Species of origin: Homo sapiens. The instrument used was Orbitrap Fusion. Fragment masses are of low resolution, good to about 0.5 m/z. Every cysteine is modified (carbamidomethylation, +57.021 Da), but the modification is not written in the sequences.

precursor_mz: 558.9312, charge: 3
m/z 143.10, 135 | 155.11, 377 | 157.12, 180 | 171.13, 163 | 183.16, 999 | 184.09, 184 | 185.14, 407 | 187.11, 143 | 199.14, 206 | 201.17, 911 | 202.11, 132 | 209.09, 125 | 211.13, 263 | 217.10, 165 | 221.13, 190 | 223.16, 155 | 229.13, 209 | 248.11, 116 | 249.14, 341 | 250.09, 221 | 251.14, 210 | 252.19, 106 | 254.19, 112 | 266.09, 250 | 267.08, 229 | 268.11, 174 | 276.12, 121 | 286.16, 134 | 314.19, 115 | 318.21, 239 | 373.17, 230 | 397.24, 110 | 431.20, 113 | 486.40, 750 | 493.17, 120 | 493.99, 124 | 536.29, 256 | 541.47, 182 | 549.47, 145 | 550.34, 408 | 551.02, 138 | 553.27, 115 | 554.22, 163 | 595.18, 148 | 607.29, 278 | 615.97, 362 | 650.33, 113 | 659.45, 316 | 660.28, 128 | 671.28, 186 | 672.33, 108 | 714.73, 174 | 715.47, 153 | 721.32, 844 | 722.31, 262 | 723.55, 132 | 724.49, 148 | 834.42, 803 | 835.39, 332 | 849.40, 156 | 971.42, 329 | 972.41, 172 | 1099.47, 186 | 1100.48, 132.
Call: EVESMGAHLNAYSTR(+10.01)
Estimated probability: 99%
PTMs: a heavy SILAC label on R15
Chemical formula: C63[13C]6H109N17[15N]4O25S
Calculated mass: 1673.7707 Da
Explained intensity: 49%
Protein: Cytochrome b-c1 complex subunit 1, mitochondrial (UQCRC1, P31930)
Species: Homo sapiens
Observed mass: 1673.772 Da
Order not shown by the fragments: E1-V2, G6-A7
Annotated peaks: 185.14 [y1] | 187.11 [y3^2] | 201.17 [a2] | 211.13 [b2-H2O] | 229.13 [b2] | 286.16 [y2] | 373.17 [y3] | 486.40 [y8^2] | 536.29 [y4] | 550.34 [y10^2] | 607.29 [y5] | 615.97 [y11^2] | 659.45 [y12^2] | 721.32 [y6] | 722.31 [y6 M+1] | 834.42 [y7] | 835.39 [y7 M+1] | 971.42 [y8] | 972.41 [y8 M+1] | 1099.47 [y10] | 1100.48 [y10 M+1]